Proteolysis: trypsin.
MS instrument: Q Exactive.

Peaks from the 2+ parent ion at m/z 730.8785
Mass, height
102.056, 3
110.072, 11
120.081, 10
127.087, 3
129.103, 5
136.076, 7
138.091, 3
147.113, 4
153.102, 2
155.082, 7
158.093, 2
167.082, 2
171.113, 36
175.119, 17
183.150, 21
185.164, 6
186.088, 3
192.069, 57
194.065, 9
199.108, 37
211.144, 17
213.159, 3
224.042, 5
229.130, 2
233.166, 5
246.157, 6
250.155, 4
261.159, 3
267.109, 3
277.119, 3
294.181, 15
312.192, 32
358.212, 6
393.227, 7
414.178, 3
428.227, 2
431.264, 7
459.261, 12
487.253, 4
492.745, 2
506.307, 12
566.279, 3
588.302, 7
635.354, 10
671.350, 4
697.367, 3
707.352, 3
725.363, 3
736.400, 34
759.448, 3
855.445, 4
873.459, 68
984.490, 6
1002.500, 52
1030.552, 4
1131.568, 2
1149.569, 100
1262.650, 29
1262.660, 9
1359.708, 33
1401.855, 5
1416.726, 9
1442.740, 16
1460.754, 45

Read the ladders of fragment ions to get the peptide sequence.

Precursor at m/z 730.8785 and 2+, hence neutral mass 1459.742 Da.

y series (read from the C-terminus; start 19.018, water plus a proton):
y1 175.119: +156.101 = R
y2 246.157: +71.038 = A
y3 393.227: +147.070 = F
y4 506.307: +113.080 = L/I
y5 635.354: +129.047 = E
y6 736.400: +101.046 = T
y7 873.459: +137.059 = H
y8 1002.500: +129.041 = E
y9 1149.569: +147.069 = F
y10 1262.650: +113.081 = L/I
y11 1359.708: +97.058 = P
From: last y ion; to: whole peptide (MH+); difference: 101.04 = T

b fragments, read from the N-terminus, starting with one proton (1.007):
b2 199.108: +198.101 = a gap (could be P + T, in either order)
b3 312.192: +113.084 = L/I
b4 459.261: +147.069 = F
b5 588.302: +129.041 = E
b6 725.363: +137.061 = H

The assignment is TPIFEHTELFAR, and calculation gives its mass as 1459.746 Da. Telling L from I takes more than these masses.

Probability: 99%
What each peak is: y1 at 175.119 | y2 at 246.157 | y3 at 393.227 | y4 at 506.307 | y5 at 635.354 | y6 at 736.400 | y7 at 873.459 | y8 at 1002.500 | y9 at 1149.569 | y10 at 1262.650 | y11 at 1359.708 | b2 at 199.108 | b3 at 312.192 | b4 at 459.261 | b5 at 588.302 | b6 at 725.363 | y1-NH3 at 158.093 | y2-NH3 at 229.130 | y7-H2O at 855.445 | y7-H2O(2+) at 428.227 | y8-H2O at 984.490 | y8-H2O(2+) at 492.745 | y9-H2O at 1131.568 | y9-H2O(2+) at 566.279 | y11-H2O(2+) at 671.350 | b3-H2O at 294.181 | b6-H2O at 707.352 | a2 at 171.113 | a4 at 431.264 | a6 at 697.367 | precursor at 1460.754 | PI-CO internal at 183.150 | PI internal at 211.144 | IF-CO internal at 233.166 | IF internal at 261.159 | EH internal at 267.109 | FE internal at 277.119 | PIF internal at 358.212 | FEH internal at 414.178 | PIFE internal at 487.253 | immonium E at 102.056 | immonium H at 110.072 | immonium F at 120.081